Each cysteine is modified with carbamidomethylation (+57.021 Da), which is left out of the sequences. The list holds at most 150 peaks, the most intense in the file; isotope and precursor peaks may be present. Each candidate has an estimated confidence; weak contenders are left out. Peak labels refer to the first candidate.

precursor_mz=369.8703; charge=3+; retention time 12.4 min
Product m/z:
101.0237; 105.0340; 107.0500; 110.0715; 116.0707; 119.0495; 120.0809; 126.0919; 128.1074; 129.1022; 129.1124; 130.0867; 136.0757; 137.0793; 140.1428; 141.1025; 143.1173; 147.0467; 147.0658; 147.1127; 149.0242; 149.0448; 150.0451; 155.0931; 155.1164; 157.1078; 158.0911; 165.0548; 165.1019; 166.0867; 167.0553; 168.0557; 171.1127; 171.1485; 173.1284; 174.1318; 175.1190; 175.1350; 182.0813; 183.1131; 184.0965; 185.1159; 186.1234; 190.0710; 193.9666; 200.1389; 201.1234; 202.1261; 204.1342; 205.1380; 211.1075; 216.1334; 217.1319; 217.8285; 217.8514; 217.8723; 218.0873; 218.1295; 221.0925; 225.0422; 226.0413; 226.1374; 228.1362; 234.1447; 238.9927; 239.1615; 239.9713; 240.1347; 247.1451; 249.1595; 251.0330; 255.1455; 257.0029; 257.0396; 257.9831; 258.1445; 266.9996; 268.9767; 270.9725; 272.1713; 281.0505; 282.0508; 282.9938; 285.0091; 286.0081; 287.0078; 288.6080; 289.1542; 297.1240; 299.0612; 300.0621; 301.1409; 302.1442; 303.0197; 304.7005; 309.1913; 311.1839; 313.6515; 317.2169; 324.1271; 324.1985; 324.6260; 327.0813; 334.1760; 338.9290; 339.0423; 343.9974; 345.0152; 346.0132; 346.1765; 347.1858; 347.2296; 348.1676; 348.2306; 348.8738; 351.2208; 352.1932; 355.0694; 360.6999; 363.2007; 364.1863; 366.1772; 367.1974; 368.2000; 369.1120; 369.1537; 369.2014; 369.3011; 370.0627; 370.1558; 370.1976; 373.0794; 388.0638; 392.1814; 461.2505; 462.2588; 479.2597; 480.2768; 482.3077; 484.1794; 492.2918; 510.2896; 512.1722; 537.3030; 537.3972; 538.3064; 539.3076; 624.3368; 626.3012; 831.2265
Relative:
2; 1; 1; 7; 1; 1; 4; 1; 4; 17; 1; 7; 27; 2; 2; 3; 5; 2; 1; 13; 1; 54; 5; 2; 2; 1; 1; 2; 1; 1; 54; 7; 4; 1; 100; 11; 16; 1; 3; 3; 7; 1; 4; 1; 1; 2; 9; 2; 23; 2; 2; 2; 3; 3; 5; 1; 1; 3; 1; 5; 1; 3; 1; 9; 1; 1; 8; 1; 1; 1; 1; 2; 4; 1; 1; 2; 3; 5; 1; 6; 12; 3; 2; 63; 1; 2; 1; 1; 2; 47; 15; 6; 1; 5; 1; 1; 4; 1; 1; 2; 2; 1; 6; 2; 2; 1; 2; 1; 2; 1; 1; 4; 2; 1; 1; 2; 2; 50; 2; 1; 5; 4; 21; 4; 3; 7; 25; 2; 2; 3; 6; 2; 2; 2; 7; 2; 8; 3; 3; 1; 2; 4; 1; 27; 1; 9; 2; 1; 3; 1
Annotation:
- y_1, 175.12
- b_3, 479.26
- b_3-H2O, 461.25
- Imm-H, 110.07
- y_2, 272.17
- b_2, 366.18
- y_4, 482.31
- b_4, 626.30
- b_2-H2O, 348.17
- y_2-NH3, 255.15
- b_3 2+, 240.13
- b_4 2+, 313.65
- Imm-R, 129.11
- y_6-NH3 2+, 363.20
- y_1-NH3, 158.09
- y_1-H2O, 157.11
- y_3 2+, 185.12
Plausible peptides:
1. HK(+100.02)IM(+15.99)LPPR 90%
Calculated monoisotopic mass: 1106.5907 Da
Mass error: -1.4 ppm
Share of listed intensity explained: 7%
Bonds covered: 6 of 7
From protein: V-type proton ATPase catalytic subunit A (Atp6v1a, P50516)
Residues: 164-171
Protein's organism: Mus musculus
Order not fixed by the main ion series: H1-K2

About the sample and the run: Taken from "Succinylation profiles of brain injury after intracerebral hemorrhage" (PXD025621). Sampled organism(s): Mus musculus. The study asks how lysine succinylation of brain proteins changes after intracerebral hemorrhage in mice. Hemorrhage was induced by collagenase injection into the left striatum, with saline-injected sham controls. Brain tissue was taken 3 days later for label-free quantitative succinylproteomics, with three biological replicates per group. Enzymatic digestion was performed using trypsin. Acquisition details: instrument Q Exactive HF, fragmentation HCD.